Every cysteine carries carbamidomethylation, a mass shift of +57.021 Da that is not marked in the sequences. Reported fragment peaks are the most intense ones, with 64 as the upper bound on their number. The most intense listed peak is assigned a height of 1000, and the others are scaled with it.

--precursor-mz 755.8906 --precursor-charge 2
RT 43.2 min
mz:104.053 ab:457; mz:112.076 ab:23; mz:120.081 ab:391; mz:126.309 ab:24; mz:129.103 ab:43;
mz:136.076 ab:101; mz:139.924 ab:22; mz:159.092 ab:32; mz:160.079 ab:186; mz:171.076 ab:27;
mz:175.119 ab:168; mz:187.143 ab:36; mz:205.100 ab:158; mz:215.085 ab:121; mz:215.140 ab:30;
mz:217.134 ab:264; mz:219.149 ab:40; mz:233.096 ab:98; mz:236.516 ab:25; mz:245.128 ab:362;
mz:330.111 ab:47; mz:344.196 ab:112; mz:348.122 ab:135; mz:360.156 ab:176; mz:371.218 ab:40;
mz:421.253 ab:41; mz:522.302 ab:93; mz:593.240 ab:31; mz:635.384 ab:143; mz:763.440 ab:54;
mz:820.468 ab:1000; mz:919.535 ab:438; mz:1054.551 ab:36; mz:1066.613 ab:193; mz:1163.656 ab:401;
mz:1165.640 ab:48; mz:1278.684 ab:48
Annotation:
175.12 y1
421.25 y3
522.30 y4
635.38 y5
763.44 y6
820.47 y7
919.54 y8
1066.61 y9
1163.66 y10
1278.68 y11
233.10 b2
348.12 b3
215.09 b2-H2O
330.11 b3-H2O
205.10 a2
187.14 internal LT-CO
215.14 internal LT
217.13 internal PF-CO
245.13 internal PF
344.20 internal PFV
360.16 internal DPF
104.05 immonium M
120.08 immonium F
Suggested sequence: MTDPFVGQLTFVR - 99%
Elemental formula: C69H107N17O19S
Mass error: +1.1 ppm
Matched intensity: 88%
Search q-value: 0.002
Source protein: Elongation factor G (fusA, P56002)
Order not shown by the fragments: M1-T2, F11-V12

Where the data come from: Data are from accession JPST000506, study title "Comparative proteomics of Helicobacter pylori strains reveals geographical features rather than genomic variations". Experimental condition: organism: Helicobacter pylori. enzyme=trypsin.